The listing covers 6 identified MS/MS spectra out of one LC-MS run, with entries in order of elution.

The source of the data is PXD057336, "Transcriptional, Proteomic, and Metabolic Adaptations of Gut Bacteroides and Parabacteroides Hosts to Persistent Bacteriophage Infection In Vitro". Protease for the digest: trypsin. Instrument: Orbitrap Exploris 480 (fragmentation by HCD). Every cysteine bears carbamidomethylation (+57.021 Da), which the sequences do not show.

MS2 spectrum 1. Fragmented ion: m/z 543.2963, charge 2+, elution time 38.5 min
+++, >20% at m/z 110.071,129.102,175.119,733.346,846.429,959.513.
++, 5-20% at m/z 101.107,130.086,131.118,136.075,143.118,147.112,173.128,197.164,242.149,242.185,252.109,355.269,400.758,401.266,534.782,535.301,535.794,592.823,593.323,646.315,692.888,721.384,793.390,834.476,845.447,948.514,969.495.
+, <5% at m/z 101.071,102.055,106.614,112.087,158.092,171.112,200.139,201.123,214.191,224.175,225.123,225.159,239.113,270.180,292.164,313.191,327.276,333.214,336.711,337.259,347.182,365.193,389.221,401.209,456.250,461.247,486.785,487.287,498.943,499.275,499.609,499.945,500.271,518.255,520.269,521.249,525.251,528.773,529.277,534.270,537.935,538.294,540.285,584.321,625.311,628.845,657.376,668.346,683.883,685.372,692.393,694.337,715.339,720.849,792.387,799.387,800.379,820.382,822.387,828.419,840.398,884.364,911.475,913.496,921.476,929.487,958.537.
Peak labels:
y1 +K	147.112
y3 +SV	333.214
y6 +PYQ	721.384
y7 +L	834.476
y8 +N	948.514
b2 +HN	252.109
b3 +L	365.193
b5 +PY	625.311
b7 +QS	840.398
y1-18	129.102
y1-17	130.086
b3-18	347.182
b7-18	822.387
precursor-17^2	534.782
Imm-Q	101.071
Imm-K	101.107
Imm-H	110.071
Imm-Y	136.075
Plausible peptides:
1. HNLPYQSVK (very likely)
Calculated mass: 1084.5665 Da

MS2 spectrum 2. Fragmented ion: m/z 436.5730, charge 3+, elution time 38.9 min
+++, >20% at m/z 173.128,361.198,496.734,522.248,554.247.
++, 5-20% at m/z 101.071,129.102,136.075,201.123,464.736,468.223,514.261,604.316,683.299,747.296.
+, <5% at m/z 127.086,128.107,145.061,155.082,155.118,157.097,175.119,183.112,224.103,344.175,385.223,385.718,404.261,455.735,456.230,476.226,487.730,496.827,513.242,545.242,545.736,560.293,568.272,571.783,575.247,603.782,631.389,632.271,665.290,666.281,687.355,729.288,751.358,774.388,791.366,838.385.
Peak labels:
y1 +R	175.119
y3 +TK	404.261
y6 +GGL	631.389
b3 +RID	385.223
b4 +E	514.261
b7 +YGG	791.366
b2-17^2	127.086
Imm-Y	136.075
Plausible peptides:
1. RIDEYGGLTKR (very likely)
Calculated mass: 1306.6993 Da

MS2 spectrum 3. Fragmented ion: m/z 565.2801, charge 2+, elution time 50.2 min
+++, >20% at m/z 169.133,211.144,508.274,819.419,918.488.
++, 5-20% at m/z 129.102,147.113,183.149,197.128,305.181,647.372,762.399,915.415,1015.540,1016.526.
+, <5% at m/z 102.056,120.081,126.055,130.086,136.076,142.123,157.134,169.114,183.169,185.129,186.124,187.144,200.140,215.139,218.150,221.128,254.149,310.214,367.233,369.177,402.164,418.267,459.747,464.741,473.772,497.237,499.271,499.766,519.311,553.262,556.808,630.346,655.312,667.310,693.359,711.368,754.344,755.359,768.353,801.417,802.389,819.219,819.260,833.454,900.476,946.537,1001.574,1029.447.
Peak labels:
y1 +K	147.113
y4 +YNE	553.262
y5 +N	667.310
y6 +T	768.353
y7 +F	915.415
b2 +LT	215.139
y1-18	129.102
y1-17	130.086
b2-18	197.128
a2	187.144
Imm-E	102.056
Imm-F	120.081
Imm-Y	136.076
Plausible peptides:
1. LTFTNYNEK (very likely)
Calculated mass: 1128.5451 Da
Apparently also in the isolation window: LPVGDQTLSAK [z=2] - b2 211.144, y2 218.150, y3 305.181, b3 310.214, b4 367.233, y4 418.267, y5 519.311, y6 647.372, b7 711.368, y7 762.399, y8 819.419, y9 918.488, y10 1015.540

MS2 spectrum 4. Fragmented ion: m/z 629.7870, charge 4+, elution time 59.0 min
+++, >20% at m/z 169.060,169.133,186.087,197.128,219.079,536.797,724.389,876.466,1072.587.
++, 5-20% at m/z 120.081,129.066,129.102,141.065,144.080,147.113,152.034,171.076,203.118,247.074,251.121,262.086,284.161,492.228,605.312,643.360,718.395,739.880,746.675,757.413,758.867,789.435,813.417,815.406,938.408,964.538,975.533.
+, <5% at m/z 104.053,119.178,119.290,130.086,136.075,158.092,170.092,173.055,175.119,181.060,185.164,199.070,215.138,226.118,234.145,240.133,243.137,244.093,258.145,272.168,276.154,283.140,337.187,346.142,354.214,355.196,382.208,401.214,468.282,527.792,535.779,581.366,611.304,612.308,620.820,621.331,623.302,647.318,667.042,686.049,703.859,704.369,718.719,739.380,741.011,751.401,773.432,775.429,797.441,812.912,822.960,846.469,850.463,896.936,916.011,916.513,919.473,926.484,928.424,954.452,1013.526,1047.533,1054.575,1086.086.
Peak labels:
y1 +R	175.119
y3 +PE	401.214
y6 +KEV	757.413
y13^2	758.867
y14^2 +L	815.406
y15^2 +Y	896.936
y16^2 +D	954.452
y20^3	746.675
y1-17	158.092
a2	251.121
Imm-M	104.053
Imm-F	120.081
Imm-Y	136.075
Plausible peptides:
1. FMGDGTDYLSANKDDEKEVPER (very likely)
Calculated mass: 2515.1173 Da
From protein: Membrane protein insertase YidC (yidC, A0A6N2SFE3)
Species: Bacteroides intestinalis
Apparently also in the isolation window: GQPVSALLSEEK [z=2] - y1 147.113, b2 186.087, y2 276.154, b3 283.140, b4 382.208, y4 492.228, y5 605.312, y6 718.395, y7 789.435, y8 876.466, y9 975.533, y10 1072.587

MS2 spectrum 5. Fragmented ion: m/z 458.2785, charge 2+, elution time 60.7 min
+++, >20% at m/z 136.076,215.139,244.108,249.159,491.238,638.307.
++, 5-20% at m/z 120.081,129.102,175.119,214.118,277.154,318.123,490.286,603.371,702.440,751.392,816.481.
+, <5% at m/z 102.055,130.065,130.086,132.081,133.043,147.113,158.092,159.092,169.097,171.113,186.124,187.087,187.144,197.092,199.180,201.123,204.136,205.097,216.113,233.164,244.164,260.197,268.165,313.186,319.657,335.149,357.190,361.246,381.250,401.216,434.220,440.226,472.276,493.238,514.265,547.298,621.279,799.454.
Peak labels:
y1 +K	147.113
y2 +L	260.197
y3 +T	361.246
y4 +E	490.286
y5 +L	603.371
y6 +V	702.440
y7 +N	816.481
b2 +VN	214.118
b3 +V	313.186
y1-18	129.102
y1-17	130.086
y4-18	472.276
y7-17	799.454
b2-17	197.092
a2	186.124
Imm-E	102.055
Plausible peptides:
1. VNVLETLK (very likely)
Calculated mass: 914.5437 Da
Apparently also in the isolation window: YIFGVCR [z=2] - y1 175.119, b2 277.154, y2 335.149, y3 434.220, y4 491.238, y5 638.307, y6 751.392

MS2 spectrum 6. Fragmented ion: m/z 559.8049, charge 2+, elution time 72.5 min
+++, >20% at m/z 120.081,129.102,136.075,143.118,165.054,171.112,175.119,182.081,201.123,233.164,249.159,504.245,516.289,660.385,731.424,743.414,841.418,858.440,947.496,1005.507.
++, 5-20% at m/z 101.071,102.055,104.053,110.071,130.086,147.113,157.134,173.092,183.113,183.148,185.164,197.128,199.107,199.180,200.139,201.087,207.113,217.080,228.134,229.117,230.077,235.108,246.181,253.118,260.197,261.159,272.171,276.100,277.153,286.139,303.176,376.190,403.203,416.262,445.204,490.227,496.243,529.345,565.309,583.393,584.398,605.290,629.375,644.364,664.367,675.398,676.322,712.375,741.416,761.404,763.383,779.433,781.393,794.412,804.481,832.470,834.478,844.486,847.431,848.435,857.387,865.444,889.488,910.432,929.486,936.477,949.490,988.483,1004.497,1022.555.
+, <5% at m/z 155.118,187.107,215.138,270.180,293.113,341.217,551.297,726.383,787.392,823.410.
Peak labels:
y1 +R	175.119
y3 +NN	403.203
y4 +L	516.289
y5 +I	629.375
y6 +N	743.414
y7 +D	858.440
y8 +F	1005.507
b2 +IF	261.159
b3 +D	376.190
b4 +N	490.227
y6-17	726.383
y7-17	841.418
y8-17	988.483
a2	233.164
internal NIL	341.217
Imm-F	120.081
Plausible peptides:
1. IFDNILNNR (very likely)
Calculated mass: 1117.5880 Da
From protein: Anthranilate phosphoribosyltransferase (trpD, A0A414L3V9)
Species: Bacteroides intestinalis
Apparently also in the isolation window: GLDTAMLLQR [z=2] - b2 171.112, b3 286.139, y2 303.176, y3 416.262, y4 529.345, y5 660.385, y6 731.424, y7 832.470, y8 947.496